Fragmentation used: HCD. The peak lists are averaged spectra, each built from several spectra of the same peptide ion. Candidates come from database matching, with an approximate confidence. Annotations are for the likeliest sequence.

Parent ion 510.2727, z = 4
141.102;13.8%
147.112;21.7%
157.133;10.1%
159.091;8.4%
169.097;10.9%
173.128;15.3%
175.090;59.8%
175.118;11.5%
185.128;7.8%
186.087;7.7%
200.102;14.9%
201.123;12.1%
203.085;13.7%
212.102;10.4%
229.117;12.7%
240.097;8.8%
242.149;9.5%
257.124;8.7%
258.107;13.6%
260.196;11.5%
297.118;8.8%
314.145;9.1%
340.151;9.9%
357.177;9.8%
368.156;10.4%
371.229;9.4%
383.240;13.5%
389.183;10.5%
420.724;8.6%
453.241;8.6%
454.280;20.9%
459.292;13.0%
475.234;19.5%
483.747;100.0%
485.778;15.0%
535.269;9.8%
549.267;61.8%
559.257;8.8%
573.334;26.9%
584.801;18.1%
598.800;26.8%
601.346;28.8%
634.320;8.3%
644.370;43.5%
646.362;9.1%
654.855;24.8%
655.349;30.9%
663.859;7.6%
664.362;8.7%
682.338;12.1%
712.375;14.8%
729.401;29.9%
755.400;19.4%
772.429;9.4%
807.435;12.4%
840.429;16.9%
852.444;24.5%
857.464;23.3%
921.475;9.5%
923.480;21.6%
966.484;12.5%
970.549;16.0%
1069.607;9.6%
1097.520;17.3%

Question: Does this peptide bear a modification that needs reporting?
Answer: No modifications to list.

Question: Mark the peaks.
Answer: 147.112 (y1), 383.240 (y3), 454.280 (y4), 601.346 (y5), 201.123 (y5^3), 729.401 (y6), 857.464 (y7), 970.549 (y8), 485.778 (y8^2), 1069.607 (y9), 663.859 (y11^2), 712.375 (b6), 840.429 (b7), 420.724 (b7^2), 655.349 (b11^2), 654.855 (y11-H2O^2), 357.177 (int(QEV)), 475.234 (int(QQFA)), 664.362 (y11^2 iso1)

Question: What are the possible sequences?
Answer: FPHKAMQEVLQQFAHVK (0.99)

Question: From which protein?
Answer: 2-oxoglutarate dehydrogenase E1 component (sucA, P0AFG3), residues 851 to 867.

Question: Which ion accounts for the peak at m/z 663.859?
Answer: Peak at m/z 663.859, assigned y11^2: the last 11 residues (QEVLQQFAHVK), charge 2+.

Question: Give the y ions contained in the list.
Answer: y1, y3, y4, y5, y6, y7, y8, y9 and y11.